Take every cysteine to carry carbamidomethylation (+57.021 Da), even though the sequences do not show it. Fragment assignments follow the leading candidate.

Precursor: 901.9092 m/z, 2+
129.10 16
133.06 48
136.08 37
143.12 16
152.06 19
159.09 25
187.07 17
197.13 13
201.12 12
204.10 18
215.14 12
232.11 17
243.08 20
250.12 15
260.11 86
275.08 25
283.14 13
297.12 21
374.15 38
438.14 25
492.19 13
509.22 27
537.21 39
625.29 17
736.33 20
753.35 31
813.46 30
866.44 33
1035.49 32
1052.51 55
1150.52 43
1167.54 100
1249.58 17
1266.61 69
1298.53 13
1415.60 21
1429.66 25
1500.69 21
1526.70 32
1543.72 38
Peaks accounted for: nothing assigned
Candidate sequences: unassigned
Measured neutral mass: 1801.804 Da

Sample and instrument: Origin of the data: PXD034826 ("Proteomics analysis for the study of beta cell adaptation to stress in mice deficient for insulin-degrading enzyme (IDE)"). The biological source of the sample is Mus musculus. Proteolysis was carried out with trypsin. MS instrument: timsTOF. Processing: isotope clusters collapsed and converted to charge 1; other peaks left as measured.